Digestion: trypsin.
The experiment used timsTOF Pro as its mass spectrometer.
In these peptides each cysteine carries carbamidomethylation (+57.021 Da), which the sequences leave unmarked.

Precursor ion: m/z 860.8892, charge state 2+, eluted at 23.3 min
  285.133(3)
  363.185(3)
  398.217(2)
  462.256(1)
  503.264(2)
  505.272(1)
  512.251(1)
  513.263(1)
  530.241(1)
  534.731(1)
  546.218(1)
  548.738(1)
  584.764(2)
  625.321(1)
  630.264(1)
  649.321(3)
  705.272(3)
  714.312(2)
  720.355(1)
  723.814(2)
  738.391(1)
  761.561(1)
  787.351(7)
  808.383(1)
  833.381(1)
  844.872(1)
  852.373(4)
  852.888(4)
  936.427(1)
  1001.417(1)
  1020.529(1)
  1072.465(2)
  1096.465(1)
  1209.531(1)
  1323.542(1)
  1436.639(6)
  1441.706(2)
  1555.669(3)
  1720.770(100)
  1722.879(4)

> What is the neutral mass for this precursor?
Mass (neutral) 1719.764 Da, computed as (m/z − 1.00728) × 2.

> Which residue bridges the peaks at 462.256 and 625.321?
The two peaks differ by 163.065; this matches tyrosine (Y), residue mass 163.063.

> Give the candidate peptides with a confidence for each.
FHLNHASECYVSEK [secure, 99%]

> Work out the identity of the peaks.
285.133 [b2], 363.185 [y3], 398.217 [b3], 462.256 [y4], 512.251 [b4], 548.738 [b9(2+)], 625.321 [y5], 630.264 [b10(2+)], 649.321 [b5], 714.312 [b12-H2O(2+)], 720.355 [b6], 787.351 [y13(2+)], 852.373 [precursor-NH3(2+)], 936.427 [b8], 1001.417 [y8], 1072.465 [y9], 1096.465 [b9], 1209.531 [y10], 1323.542 [y11], 1436.639 [y12], 1555.669 [y13-H2O], 1720.770 [precursor]

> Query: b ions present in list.
b2, b3, b4, b5, b6, b8, b9 and b10.

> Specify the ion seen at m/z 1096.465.
The ion at m/z 1096.465 is b9, corresponding to the first 9 residues (FHLNHASEC), charge 1+.

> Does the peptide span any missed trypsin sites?
There are none.

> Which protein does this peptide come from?
Amino acid transporter heavy chain SLC3A1 (slc3a1, A0A8C2L802, Cyprinus carpio), residues 653 to 666; the same sequence is also encoded elsewhere (other genes: 3).